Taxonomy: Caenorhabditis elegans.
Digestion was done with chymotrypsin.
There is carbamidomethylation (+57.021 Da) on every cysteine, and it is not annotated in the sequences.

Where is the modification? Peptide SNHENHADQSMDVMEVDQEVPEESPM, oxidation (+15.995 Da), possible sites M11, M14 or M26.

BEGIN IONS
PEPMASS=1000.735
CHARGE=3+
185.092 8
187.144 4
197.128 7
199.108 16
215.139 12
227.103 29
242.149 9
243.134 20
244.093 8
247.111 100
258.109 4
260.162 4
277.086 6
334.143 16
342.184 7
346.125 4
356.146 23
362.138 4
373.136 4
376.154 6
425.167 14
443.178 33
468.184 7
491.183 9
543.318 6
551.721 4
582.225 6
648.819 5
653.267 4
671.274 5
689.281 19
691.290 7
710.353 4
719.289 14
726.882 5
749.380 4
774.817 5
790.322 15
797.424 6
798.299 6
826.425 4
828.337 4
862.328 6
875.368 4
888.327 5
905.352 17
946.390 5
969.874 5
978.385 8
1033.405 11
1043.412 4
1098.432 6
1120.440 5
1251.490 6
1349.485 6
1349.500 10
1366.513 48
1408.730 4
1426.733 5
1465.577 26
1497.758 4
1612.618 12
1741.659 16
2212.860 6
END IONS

Position of the modification: M14. Written out: SNHENHADQSMDVM[Oxidation]EVDQEVPEESPM. The fragment evidence, b11 at 1251.490, b12 at 1366.513 and b13 at 1465.577, agrees with M14 but not with M11. y2 at 247.111, y6 at 689.281 and b15 at 1741.659 can be explained by M14 but not by M26.

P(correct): 99%
What each peak is: 247.111 [y2], 1366.513 [b12], 443.178 [internal PEES], 227.103 [internal PE], 1465.577 [b13], 356.146 [internal PEE], 689.281 [y6], 905.352 [b8], 199.108 [internal PE-CO], 1741.659 [b15], 334.143 [y3], 790.322 [b7], 719.289 [b6], 1612.618 [b14], 1033.405 [b9], 491.183 [internal DVM[Oxidation]E], 244.093 [internal EN], 978.385 [b17^2+], 185.092 [internal SP], 197.128 [internal VP], 691.290 [a6], 468.184 [b4], 1349.485 [b12-NH3], 277.086 [internal M[Oxidation]E], 582.225 [b5], 862.328 [b15-H2O^2+], 798.299 [b14-NH3^2+], 376.154 [internal VM[Oxidation]E], 1251.490 [b11], 1098.432 [b19-NH3^2+], 2212.860 [b19], 1120.440 [b10], 969.874 [b17-NH3^2+], 671.274 [y6-H2O], 888.327 [b8-NH3], 346.125 [internal EES], 373.136 [internal DQE], 551.721 [b10-H2O^2+], 258.109 [internal QE], 362.138 [internal DVM[Oxidation]]